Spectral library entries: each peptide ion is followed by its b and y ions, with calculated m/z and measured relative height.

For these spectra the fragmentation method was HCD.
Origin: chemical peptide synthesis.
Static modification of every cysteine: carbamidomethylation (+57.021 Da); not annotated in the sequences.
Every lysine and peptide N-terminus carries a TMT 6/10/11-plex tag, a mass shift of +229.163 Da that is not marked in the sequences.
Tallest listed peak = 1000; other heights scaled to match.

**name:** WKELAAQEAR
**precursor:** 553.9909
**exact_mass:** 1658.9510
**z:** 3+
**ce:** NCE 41
| peak_mz | relative abundance | label |
| ----- | ----- | ----- |
| 175.119 | 760 | y1 |
| 246.156 | 1000 | y2 |
| 375.199 | 50 | y3 |
| 387.257 | 90 | b2^2 |
| 416.250 | 160 | b1 |
| 451.779 | 610 | b3^2 |
| 503.257 | 70 | y4 |
| 508.321 | 550 | b4^2 |
| 543.839 | 620 | b5^2 |
| 574.294 | 150 | y5 |
| 579.358 | 490 | b6^2 |
| 622.862 | 170 | y9^2 |
| 643.387 | 330 | b7^2 |
| 645.331 | 230 | y6 |
| 707.908 | 160 | b8^2 |
| 743.427 | 100 | b9^2 |
| 758.416 | 280 | y7 |
| 887.458 | 180 | y8 |
| 902.550 | 50 | b3 |
| 1086.671 | 50 | b5 |
| 1157.708 | 40 | b6 |

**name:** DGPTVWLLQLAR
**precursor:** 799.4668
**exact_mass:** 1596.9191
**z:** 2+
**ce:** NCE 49
| peak_mz | relative abundance | label |
| ----- | ----- | ----- |
| 175.119 | 920 | y1 |
| 246.156 | 180 | y2 |
| 345.197 | 1000 | b1 |
| 359.240 | 120 | y3 |
| 402.219 | 380 | b2 |
| 450.277 | 30 | y7^2 |
| 487.299 | 70 | y4 |
| 499.271 | 130 | b3 |
| 600.319 | 580 | b4 |
| 627.372 | 70 | y11^2 |
| 699.387 | 710 | b5 |
| 713.467 | 40 | y6 |
| 885.467 | 250 | b6 |
| 899.546 | 40 | y7 |
| 998.551 | 70 | b7 |
| 1099.662 | 10 | y9 |
| 1111.635 | 10 | b8 |
| 1253.736 | 80 | y11 |

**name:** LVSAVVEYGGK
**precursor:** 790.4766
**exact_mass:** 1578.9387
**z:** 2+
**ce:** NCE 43
| peak_mz | relative abundance | label |
| ----- | ----- | ----- |
| 343.254 | 1000 | b1 |
| 376.276 | 160 | y1 |
| 433.297 | 170 | y2 |
| 442.323 | 440 | b2 |
| 490.319 | 350 | y3 |
| 529.355 | 490 | b3 |
| 600.392 | 580 | b4 |
| 653.382 | 290 | y4 |
| 699.460 | 380 | b5 |
| 782.425 | 160 | y5 |
| 798.529 | 140 | b6 |
| 881.493 | 150 | y6 |
| 927.571 | 120 | b7 |
| 980.561 | 50 | y7 |
| 1051.599 | 40 | y8 |
| 1090.635 | 20 | b8 |
| 1138.631 | 60 | y9 |
| 1237.699 | 30 | y10 |

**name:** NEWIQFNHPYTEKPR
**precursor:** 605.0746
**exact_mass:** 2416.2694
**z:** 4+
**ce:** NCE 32
| peak_mz | relative abundance | label |
| ----- | ----- | ----- |
| 175.119 | 25 | y1 |
| 272.172 | 25 | y2 |
| 315.218 | 50 | y3^2 |
| 373.884 | 25 | y7^3 |
| 419.570 | 50 | y8^3 |
| 473.256 | 200 | b2 |
| 506.607 | 50 | y10^3 |
| 511.795 | 50 | y6^2 |
| 560.322 | 1000 | y7^2 |
| 586.988 | 25 | y12^3 |
| 628.851 | 200 | y8^2 |
| 649.828 | 75 | b8^2 |
| 659.335 | 400 | b3 |
| 685.873 | 200 | y9^2 |
| 759.407 | 300 | y10^2 |
| 772.419 | 225 | b4 |
| 823.436 | 200 | y11^2 |
| 879.978 | 50 | y12^2 |
| 900.478 | 150 | b5 |
| 1047.546 | 50 | b6 |
| 1119.636 | 100 | y7 |
| 1161.589 | 100 | b7 |

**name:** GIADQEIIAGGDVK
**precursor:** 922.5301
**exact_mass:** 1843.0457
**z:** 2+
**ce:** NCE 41
| peak_mz | relative abundance | label |
| ----- | ----- | ----- |
| 287.192 | 560 | b1 |
| 376.276 | 500 | y1 |
| 400.276 | 420 | b2 |
| 471.313 | 240 | b3 |
| 475.344 | 610 | y2 |
| 586.340 | 1000 | b4 |
| 590.371 | 50 | y3 |
| 647.393 | 70 | y4 |
| 704.414 | 180 | y5 |
| 714.398 | 290 | b5 |
| 775.451 | 200 | y6 |
| 843.441 | 700 | b6 |
| 888.535 | 110 | y7 |
| 956.525 | 240 | b7 |
| 1001.619 | 40 | y8 |
| 1069.609 | 80 | b8 |
| 1130.662 | 10 | y9 |
| 1140.646 | 30 | b9 |
| 1197.668 | 10 | b10 |
| 1258.720 | 20 | y10 |
| 1369.716 | 20 | b12 |

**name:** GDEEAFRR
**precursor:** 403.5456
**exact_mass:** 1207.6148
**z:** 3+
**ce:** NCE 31
| peak_mz | relative abundance | label |
| ----- | ----- | ----- |
| 166.114 | 10 | y2^2 |
| 175.119 | 630 | y1 |
| 275.166 | 350 | y4^2 |
| 339.688 | 210 | y5^2 |
| 402.219 | 350 | b2 |
| 404.209 | 1000 | y6^2 |
| 461.723 | 40 | y7^2 |
| 517.759 | 70 | b7^2 |
| 531.261 | 350 | b3 |
| 660.304 | 210 | b4 |
| 731.341 | 50 | b5 |
| 878.409 | 20 | b6 |